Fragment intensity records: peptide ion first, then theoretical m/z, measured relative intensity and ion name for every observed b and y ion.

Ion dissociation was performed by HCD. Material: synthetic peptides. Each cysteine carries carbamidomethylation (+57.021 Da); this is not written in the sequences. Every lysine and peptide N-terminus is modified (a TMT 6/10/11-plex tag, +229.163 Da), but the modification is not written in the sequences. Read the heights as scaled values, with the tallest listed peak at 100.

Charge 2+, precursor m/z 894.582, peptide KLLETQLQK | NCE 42
376.276 75 y1
504.334 36 y2
586.376 14 b6²⁺
587.428 100 b1
617.418 28 y3
700.512 41 b2
813.596 31 b3
846.525 23 y5
942.639 43 b4
1043.687 16 b5
1171.745 22 b6
1201.735 14 y8
1284.829 9 b7

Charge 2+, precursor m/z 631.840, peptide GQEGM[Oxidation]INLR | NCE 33
175.119 100 y1
287.192 17 b1
288.203 17 y2
415.250 33 b2
544.293 67 b3
601.314 50 b4
748.350 50 b5
861.434 17 b6
975.477 17 b7

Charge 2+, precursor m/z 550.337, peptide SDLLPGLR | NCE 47
175.119 47 y1
288.203 3 y2
317.202 7 b1
345.224 2 y3
432.229 100 b2
442.277 24 y4
545.313 52 b3
555.361 5 y5
658.397 21 b4
668.445 23 y6
755.450 1 b5
783.472 2 y7
812.472 4 b6

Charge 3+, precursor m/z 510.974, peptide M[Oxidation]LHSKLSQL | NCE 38
132.102 55 y1
260.160 21 y2
314.178 100 b3²⁺
347.193 16 y3
357.694 96 b4²⁺
377.206 59 b1
409.271 21 y5²⁺
460.277 11 y4
490.290 87 b2
521.316 25 y7²⁺
536.323 71 b5²⁺
592.865 30 b6²⁺
636.381 23 b7²⁺
700.410 12 b8²⁺
817.534 30 y5
904.567 63 y6

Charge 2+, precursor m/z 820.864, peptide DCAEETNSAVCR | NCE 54
175.119 62 y1
335.150 14 y2
345.197 100 b1
434.218 5 y3
505.228 71 b2
576.265 46 b3
592.287 3 y5
705.307 46 b4
834.350 20 b5
935.398 3 b6
1049.441 1 b7